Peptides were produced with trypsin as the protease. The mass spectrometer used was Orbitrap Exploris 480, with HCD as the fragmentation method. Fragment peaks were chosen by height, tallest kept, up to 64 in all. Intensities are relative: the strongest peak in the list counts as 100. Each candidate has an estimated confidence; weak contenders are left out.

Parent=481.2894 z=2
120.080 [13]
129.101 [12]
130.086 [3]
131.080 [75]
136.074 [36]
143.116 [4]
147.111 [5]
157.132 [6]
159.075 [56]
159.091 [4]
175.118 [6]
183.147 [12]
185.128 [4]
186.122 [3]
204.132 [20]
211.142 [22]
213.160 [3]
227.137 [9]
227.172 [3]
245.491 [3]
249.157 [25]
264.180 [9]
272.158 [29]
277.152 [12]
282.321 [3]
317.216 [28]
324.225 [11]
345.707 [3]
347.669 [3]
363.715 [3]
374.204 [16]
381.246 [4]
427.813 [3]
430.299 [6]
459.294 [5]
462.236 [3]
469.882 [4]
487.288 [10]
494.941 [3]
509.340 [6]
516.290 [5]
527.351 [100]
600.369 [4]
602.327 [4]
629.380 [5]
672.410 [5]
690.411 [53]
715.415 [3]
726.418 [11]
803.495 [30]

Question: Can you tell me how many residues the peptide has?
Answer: Residue count: 9.

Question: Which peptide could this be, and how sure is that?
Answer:
1. SALYPLIGK (prob. 99%)

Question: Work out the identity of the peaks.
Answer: y(1)+ (147.111), y(2)+ (204.132), y(3)+ (317.216), y(4)+ (430.299), y(5)+ (527.351), y(5)++ (264.180), y(6)+ (690.411), y(6)++ (345.707), y(7)+ (803.495), b(2)+ (159.075), b(3)+ (272.158), y(1)-H2O+ (129.101), y(1)-NH3+ (130.086), y(2)-H2O+ (186.122), a(2)+ (131.080), internal AL-CO (157.132), internal PL-CO (183.147), internal AL (185.128), internal PL (211.142), internal LI (227.172), internal LY-CO (249.157), internal LY (277.152), internal PLI (324.225), internal LYP (374.204), internal PLIG (381.246), internal LYPL (487.288), Y immonium (136.074)

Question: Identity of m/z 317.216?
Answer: The ion observed at m/z 317.216 is y(3)+. It represents the last 3 residues (IGK), charge 1+.